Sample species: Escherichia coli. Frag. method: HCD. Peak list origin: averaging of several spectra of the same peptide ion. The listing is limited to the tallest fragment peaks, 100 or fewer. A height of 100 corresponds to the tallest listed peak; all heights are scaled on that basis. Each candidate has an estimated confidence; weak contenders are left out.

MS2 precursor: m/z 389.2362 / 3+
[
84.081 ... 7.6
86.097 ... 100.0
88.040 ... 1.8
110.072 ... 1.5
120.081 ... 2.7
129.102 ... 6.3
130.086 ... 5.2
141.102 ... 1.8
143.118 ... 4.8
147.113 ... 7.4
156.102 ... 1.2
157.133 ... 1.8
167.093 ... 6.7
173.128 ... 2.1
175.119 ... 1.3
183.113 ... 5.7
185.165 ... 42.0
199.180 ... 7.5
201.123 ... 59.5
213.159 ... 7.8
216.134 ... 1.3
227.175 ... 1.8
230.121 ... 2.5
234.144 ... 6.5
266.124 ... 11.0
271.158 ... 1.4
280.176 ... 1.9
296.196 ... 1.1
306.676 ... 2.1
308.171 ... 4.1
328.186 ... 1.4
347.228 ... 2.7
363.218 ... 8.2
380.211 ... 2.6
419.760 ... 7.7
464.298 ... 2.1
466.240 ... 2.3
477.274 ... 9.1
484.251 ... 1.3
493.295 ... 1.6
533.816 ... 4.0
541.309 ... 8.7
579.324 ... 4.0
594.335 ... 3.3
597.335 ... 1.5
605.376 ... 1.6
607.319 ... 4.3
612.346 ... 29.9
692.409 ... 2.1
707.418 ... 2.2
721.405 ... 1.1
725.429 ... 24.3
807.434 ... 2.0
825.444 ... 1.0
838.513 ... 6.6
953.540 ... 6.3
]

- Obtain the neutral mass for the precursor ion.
  1164.687 Da [(m/z − 1.00728) × 3].

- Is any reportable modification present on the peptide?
  Yes. Modification entry: carbamidomethylation on H7.

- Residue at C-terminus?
  Lysine, written K.

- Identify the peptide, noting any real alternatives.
  VLDLIAH(cam)ISK - 99%

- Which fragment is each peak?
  {"y1": 147.113, "y2": 234.144, "y3": 347.228, "y4": 541.309, "y4^2+": 271.158, "y5": 612.346, "y5^2+": 306.676, "y6": 725.429, "y6^2+": 363.218, "y7": 838.513, "y7^2+": 419.760, "y7^3+": 280.176, "y8": 953.540, "y8^2+": 477.274, "y9^2+": 533.816, "b2": 213.159, "b3": 328.186, "y1-H2O": 129.102, "y1-NH3": 130.086, "y2-H2O": 216.134, "y5-H2O": 594.335, "y6-H2O": 707.418, "a2": 185.165, "int IS-CO": 173.128, "int IS-H2O": 183.113, "int LI-CO": 199.180, "int IS": 201.123, "int LI": 227.175, "int AH(cam)": 266.124, "int H(cam)I": 308.171, "int AH(cam)IS": 466.240, "imm(K-NH3)": 84.081, "imm(L/I)": 86.097, "imm(D)": 88.040, "imm(H)": 110.072}